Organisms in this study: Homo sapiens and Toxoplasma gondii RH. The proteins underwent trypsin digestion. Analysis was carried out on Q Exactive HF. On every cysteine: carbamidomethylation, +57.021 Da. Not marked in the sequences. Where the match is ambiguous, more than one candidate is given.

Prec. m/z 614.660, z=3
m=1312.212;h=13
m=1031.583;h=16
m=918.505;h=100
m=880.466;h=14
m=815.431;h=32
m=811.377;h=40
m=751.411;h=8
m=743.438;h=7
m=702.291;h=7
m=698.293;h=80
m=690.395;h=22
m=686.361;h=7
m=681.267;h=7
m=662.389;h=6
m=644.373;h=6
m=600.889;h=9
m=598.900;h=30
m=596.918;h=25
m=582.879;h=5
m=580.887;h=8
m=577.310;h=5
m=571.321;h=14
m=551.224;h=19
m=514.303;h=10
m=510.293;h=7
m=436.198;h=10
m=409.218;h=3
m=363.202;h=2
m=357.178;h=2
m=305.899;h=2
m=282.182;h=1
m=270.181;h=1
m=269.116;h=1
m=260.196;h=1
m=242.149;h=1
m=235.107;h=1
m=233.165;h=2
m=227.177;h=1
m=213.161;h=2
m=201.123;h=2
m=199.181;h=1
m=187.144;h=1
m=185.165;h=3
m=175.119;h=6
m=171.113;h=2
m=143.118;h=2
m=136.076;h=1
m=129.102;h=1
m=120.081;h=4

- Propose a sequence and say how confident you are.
  LASHPALLDILFDTCR (secure)

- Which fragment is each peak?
  918.505 -> b9 | 698.293 -> y5 | 811.377 -> y6 | 690.395 -> b7 | 551.224 -> y4 | 1031.583 -> b10 | 436.198 -> y3 | 510.293 -> int. PALLD | 681.267 -> y5-NH3 | 175.119 -> y1 | 577.310 -> b6 | 120.081 -> Imm-F | 409.218 -> b4 | 199.181 -> int. LL-CO | 227.177 -> int. LL | 282.182 -> int. PAL

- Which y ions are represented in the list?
  y1, y3, y4, y5 and y6.

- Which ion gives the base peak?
  Peak m/z 918.505 -> b9: the first 9 residues (LASHPALLD), charge 1+.